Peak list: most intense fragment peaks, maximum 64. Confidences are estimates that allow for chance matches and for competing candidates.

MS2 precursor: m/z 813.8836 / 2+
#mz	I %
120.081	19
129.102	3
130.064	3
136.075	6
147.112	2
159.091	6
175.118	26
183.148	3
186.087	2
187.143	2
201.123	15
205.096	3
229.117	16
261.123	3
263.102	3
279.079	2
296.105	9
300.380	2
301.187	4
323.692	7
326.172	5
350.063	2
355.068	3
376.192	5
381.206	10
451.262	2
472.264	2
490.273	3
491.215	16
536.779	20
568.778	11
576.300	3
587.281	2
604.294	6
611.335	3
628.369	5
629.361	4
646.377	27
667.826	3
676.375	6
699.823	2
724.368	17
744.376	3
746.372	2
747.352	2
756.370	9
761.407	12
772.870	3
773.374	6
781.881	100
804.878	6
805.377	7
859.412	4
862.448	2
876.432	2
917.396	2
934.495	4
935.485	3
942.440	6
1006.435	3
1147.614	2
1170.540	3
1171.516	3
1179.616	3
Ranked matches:
#1 DLFDIM[Oxidation]DDW[Oxidation]LRR - likely, 70%
Peak assignments: 175.118 = y1, 646.377 = y4, 761.407 = y5, 876.432 = y6, 568.778 = y8^2+, 699.823 = y10^2+, 756.370 = y11^2+, 229.117 = b2, 376.192 = b3, 491.215 = b4, 604.294 = b5, 628.369 = y4-H2O, 629.361 = y4-NH3, 744.376 = y5-NH3, 859.412 = y6-NH3, 1006.435 = y7-NH3, 536.779 = y8-CH4SO^2+, 667.826 = y10-CH4SO^2+, 724.368 = y11-CH4SO^2+, 747.352 = y11-H2O^2+, 201.123 = a2, 576.300 = a5, 781.881 = precursor-CH4SO^2+, 804.878 = precursor-H2O^2+, 805.377 = precursor-NH3^2+, 263.102 = int FD, 472.264 = int W[Oxidation]LR, 120.081 = imm(F), 159.091 = imm(W)

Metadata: Origin (species): Arabidopsis thaliana. Experimental condition: strain: Col-0; genotype: wild type; material: thylakoid grana fraction. Cleaved with trypsin. Instrument and fragmentation method: Q Exactive, HCD.